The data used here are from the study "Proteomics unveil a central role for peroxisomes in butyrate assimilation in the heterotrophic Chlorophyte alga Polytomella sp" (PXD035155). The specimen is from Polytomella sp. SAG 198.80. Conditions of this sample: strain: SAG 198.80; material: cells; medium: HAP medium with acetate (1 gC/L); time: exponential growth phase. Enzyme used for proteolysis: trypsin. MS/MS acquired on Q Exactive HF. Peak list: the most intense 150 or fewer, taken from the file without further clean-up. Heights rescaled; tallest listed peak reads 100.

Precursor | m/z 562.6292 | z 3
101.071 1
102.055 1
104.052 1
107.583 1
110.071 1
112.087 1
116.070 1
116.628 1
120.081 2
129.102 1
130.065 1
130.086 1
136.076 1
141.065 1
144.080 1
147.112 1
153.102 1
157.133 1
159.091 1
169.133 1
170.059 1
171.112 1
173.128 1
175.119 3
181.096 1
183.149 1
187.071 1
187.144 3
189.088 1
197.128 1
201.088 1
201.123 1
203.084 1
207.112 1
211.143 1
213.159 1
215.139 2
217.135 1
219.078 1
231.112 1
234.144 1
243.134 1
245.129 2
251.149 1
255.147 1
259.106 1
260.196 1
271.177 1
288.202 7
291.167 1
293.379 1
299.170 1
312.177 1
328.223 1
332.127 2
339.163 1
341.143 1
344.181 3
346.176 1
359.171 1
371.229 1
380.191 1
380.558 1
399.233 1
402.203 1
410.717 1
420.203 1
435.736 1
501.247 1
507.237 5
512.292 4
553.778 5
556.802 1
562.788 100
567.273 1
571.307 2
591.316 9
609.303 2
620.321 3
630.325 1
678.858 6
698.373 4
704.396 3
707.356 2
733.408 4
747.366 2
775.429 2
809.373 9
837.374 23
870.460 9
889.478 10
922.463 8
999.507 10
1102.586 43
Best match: TLEINPENAIMAELK
Certainty: very high, 99%
Other possibilities: none found
Formula: C73H124N18O25S
Precursor mass error: -2.8 ppm
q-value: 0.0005
Protein match: Histidine kinase/HSP90-like ATPase domain-containing protein (PPAR00522_LOCUS4329, A0A7S0YC02)
Protein positions: 602-616
Residues whose order the peaks leave open: T1-L2, I4-N5, P6-E7, M11-E13
Peak labels:
- 102.06: immonium E
- 104.05: immonium M
- 129.10: y1-H2O+
- 130.09: y1-NH3+
- 147.11: y1+
- 187.14: a2+
- 197.13: b2-H2O+
- 215.14: b2+
- 260.20: y2+
- 344.18: b3+
- 371.23: y3-H2O+
- 501.25: y9-NH3++
- 571.31: b5+
- 591.32: y5+
- 704.40: y6+
- 775.43: y7+
- 889.48: y8+